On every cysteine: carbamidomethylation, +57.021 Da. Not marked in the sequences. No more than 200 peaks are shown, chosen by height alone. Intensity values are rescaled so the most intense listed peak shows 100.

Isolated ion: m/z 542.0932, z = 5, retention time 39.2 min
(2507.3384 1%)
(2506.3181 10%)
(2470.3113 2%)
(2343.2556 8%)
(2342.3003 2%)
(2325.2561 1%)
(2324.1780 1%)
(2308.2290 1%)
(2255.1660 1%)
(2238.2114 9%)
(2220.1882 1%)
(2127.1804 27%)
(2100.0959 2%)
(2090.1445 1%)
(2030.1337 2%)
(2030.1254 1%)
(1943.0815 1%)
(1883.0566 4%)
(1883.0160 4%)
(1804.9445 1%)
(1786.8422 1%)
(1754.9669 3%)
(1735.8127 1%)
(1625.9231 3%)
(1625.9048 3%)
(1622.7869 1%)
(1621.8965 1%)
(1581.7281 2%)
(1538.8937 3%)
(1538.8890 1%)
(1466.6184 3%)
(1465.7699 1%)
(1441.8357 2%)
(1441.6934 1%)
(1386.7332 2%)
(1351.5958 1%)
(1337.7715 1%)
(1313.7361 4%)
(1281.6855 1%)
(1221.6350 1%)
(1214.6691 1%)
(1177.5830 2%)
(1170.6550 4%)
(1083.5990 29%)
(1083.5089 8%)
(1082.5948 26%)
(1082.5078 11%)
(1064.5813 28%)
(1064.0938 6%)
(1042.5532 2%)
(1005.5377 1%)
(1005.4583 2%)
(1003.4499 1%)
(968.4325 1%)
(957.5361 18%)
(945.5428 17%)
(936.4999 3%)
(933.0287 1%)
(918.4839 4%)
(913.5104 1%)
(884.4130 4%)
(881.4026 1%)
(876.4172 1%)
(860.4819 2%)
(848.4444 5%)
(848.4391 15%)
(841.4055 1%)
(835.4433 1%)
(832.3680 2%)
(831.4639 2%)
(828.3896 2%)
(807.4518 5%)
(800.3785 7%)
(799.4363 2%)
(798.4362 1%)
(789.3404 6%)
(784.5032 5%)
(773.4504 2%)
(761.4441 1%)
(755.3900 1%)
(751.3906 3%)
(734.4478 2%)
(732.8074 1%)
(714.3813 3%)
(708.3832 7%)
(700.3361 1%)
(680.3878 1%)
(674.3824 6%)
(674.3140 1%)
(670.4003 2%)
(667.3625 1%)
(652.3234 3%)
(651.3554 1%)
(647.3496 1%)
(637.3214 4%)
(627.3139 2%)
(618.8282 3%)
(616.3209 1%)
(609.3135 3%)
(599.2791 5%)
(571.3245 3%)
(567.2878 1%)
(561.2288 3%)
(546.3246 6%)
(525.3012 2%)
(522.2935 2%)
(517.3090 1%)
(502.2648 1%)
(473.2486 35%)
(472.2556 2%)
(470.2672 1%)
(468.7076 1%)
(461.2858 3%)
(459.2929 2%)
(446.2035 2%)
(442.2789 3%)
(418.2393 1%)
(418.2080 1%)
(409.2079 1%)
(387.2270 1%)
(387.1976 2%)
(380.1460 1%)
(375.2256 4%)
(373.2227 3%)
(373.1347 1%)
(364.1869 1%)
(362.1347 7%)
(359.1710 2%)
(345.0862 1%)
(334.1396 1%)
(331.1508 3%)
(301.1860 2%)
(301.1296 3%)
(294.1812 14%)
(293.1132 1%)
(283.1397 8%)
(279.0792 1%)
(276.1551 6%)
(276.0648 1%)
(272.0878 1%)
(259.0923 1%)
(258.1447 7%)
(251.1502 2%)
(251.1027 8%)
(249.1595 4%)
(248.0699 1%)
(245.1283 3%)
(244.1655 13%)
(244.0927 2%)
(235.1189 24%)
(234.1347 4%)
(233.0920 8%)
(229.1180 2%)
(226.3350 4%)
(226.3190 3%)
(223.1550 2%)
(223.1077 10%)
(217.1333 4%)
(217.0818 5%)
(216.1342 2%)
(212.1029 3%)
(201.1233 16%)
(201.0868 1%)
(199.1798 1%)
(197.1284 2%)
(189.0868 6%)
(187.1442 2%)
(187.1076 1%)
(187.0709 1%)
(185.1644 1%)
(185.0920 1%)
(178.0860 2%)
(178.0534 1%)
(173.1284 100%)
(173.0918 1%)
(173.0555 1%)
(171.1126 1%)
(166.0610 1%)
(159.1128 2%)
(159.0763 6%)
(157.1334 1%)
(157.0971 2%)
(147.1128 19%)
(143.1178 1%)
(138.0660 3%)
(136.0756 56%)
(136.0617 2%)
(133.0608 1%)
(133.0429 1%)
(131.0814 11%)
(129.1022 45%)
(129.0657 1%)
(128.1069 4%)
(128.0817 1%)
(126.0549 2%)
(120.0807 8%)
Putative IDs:
#1 SLYSEPFKESPKVEKPSVQSSKPK (almost certain)
Modified residues: none; Molecular formula: C122H196N30O39; Monoisotopic mass: 2705.4276 Da; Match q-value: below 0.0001; Protein: Microtubule-associated protein 6 (Map6, Q63560); Residues: 537-560; Species: Rattus norvegicus; Measured neutral mass: 2705.430 Da; Order not shown by the fragments: S1-L2, S4-E5, E14-K15, S21-K22
Fragment annotation: 120.08 (Imm-F), 129.10 (y1-H2O), 136.08 (Imm-Y), 147.11 (y1), 173.13 (a2), 201.12 (b2), 244.17 (y2), 362.13 (YSE-H2O internal), 364.19 (b3), 373.22 (PFK internal), 380.15 (YSE internal), 387.23 (y7^2+), 459.29 (y4), 470.27 (y9-H2O^2+), 502.26 (EPFK internal), 546.32 (y5), 616.32 (b16^3+), 674.38 (y6), 773.45 (y7), 860.48 (y8), 933.03 (y17-H2O^2+), 957.54 (y9), 1064.09 (y19^2+), 1214.67 (y11), 1313.74 (y12), 1441.84 (y13), 1538.89 (y14), 1625.92 (y15), 1754.97 (y16), 1883.06 (y17), 2030.13 (y18), 2127.18 (y19), 2238.21 (y20-H2O), 2325.26 (y21-H2O), 2343.26 (y21), 2506.32 (y22), 2507.34 (y22 isotope)

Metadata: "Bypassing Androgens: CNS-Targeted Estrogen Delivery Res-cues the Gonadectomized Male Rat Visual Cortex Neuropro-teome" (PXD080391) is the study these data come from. Source species: Rattus norvegicus. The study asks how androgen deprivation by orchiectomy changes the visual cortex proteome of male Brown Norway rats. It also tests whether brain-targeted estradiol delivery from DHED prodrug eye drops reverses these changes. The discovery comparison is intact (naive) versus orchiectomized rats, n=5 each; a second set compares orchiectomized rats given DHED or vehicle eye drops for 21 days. The sample: strain: Brown Norway; material: visual cortex; treatment: orchiectomy. Peptides were produced with trypsin as the protease. Instrument | Orbitrap Exploris 480.